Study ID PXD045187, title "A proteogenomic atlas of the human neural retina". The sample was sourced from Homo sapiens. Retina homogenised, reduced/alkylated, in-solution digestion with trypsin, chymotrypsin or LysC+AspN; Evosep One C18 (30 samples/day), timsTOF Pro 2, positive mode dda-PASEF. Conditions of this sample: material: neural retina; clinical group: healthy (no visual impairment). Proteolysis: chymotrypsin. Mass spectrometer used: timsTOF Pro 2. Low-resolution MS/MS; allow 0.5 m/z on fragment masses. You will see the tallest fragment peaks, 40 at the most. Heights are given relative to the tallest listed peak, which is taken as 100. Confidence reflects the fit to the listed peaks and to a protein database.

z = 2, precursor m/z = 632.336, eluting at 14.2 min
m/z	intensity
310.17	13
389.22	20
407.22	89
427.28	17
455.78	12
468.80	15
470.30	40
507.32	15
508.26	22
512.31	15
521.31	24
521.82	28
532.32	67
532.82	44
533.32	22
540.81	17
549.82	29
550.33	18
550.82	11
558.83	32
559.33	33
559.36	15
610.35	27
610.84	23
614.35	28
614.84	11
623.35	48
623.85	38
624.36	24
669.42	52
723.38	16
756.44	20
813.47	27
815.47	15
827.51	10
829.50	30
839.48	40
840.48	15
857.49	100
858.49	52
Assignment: AELRAKSTPSGF
Conf.: very strong
PTMs: none
Elemental formula: C55H90N16O18
Intensity explained: 52%
Cleavages seen: 7 of 11
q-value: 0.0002
Source protein: Creatine kinase B-type (CKB, P12277)
Residues: 40-51
Species: Homo sapiens
Residues whose order the peaks leave open: A1-E2, L3-R4, S10-F12
What each peak is: y3+ (310.17), y4-H2O+ (389.22), y4+ (407.22), b4+ (470.30), y5+ (508.26), y10++ (532.32), precursor-H2O++ (623.35), b6+ (669.42), y7+ (723.38), b7+ (756.44), a8+ (829.50), b8-H2O+ (839.48), b8+ (857.49), b8+ isotope (858.49)